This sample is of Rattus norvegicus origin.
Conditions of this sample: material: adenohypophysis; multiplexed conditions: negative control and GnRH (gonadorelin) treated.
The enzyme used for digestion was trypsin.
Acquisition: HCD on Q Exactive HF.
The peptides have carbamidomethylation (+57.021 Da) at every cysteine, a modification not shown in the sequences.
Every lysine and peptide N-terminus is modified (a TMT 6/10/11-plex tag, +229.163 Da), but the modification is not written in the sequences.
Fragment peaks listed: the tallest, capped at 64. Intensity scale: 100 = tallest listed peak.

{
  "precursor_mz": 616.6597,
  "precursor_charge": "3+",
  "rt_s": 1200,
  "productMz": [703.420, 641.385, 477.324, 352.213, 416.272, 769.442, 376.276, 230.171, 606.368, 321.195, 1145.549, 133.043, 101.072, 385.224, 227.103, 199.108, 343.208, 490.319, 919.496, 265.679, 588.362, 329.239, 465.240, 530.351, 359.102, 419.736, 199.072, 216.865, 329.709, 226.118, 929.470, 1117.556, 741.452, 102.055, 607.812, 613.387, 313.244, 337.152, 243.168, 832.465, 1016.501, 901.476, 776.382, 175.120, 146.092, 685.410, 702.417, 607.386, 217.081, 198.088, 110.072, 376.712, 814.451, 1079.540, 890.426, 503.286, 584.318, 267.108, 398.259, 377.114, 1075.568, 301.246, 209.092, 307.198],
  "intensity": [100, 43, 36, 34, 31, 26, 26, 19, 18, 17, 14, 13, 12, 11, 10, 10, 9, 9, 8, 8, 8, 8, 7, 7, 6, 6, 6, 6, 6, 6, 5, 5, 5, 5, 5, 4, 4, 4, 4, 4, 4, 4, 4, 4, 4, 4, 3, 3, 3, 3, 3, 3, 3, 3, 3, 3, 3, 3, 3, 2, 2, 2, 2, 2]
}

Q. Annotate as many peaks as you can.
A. [(376.28, "y1 +K"), (477.32, "y2 +T"), (606.37, "y3 +E"), (703.42, "y4 +P"), (352.21, "y4++"), (832.47, "y5 +E"), (919.50, "y6 +S"), (329.24, "b1 +V"), (416.27, "b2 +S"), (641.39, "b4 +PQ"), (769.44, "b5 +Q"), (929.47, "b6 +C"), (1016.50, "b7 +S"), (1145.55, "b8 +E"), (588.36, "y3-H2O"), (685.41, "y4-H2O"), (343.21, "y4-H2O++"), (814.45, "y5-H2O"), (901.48, "y6-H2O"), (398.26, "b2-H2O"), (301.25, "a1"), (613.39, "a4"), (741.45, "a5"), (1117.56, "a8"), (199.07, "internal-SE-H2O"), (199.11, "internal-EP-CO"), (209.09, "internal-EP-H2O"), (217.08, "internal-SE"), (226.12, "internal-PQ"), (227.10, "internal-EP"), (359.10, "internal-CSE-H2O"), (377.11, "internal-CSE"), (101.07, "Imm-Q"), (102.06, "Imm-E"), (133.04, "Imm-C(cam)"), (230.17, "intact tag")]

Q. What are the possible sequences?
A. VSPQQCSEPETK
How sure: very high

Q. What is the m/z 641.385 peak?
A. Ion b4 is the peak at m/z 641.385: the first 4 residues (VSPQ), charge 1+.

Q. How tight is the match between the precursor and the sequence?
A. m/z (calc) = 616.6573; error = +3.9 ppm.

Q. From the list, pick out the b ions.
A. b1, b2, b4, b5, b6, b7 and b8.

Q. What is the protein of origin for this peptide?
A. Rab-like protein 6 (Rabl6, A6JT87), residues 488 to 499.